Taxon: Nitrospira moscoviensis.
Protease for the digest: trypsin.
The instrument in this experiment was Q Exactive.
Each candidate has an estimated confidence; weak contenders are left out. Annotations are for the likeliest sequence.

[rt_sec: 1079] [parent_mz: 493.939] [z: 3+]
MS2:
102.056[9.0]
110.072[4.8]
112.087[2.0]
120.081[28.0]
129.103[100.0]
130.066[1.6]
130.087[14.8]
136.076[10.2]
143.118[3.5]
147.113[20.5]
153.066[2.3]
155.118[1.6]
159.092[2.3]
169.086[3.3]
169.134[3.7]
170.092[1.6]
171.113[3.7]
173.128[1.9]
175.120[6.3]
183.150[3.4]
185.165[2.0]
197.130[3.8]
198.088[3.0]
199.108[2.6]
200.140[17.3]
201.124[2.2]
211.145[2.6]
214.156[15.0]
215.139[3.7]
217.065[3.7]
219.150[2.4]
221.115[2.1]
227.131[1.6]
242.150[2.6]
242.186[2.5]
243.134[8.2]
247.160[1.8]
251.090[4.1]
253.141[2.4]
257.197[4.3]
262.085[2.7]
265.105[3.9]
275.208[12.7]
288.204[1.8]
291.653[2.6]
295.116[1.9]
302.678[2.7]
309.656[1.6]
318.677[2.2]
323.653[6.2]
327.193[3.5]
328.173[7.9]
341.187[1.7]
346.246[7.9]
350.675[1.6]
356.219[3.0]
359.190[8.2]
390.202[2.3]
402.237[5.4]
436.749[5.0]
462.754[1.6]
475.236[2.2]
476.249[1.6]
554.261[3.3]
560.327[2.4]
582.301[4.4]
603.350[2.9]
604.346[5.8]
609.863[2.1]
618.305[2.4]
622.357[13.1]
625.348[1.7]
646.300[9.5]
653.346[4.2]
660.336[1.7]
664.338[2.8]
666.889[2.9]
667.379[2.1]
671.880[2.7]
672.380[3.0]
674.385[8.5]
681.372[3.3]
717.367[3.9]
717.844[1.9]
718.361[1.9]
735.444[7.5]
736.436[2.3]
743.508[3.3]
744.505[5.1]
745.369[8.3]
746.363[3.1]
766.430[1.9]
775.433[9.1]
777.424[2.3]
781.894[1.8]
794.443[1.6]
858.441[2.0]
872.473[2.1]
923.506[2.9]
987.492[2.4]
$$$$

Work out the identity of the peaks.
mz,ion
147.113,y_1
275.208,y_2
346.246,y_3
247.160,y_4 2+
622.357,y_5
735.444,y_6
560.327,y_9 2+
609.863,y_10 2+
666.889,y_11 2+
262.085,b_2
646.300,b_5
323.653,b_5 2+
745.369,b_6
858.441,b_7
987.492,b_8
129.103,y_1-H2O
130.087,y_1-NH3
257.197,y_2-H2O
604.346,y_5-H2O
302.678,y_5-H2O 2+
198.088,b_2-CH4SO
582.301,b_5-CH4SO
681.372,b_6-CH4SO
618.305,a_5
390.202,int. LEF
476.249,int. EFAK
102.056,imm E
112.087,imm R-NH3
120.081,imm F

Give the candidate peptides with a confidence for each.
M[+15.9949]NVREVLEFAKK
Est. probability: 0.99

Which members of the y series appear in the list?
y1, y2, y3, y4, y5, y6, y9, y10 and y11.

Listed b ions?
b2, b5, b6, b7 and b8.

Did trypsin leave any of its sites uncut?
Uncut after R4 and K11; total 2.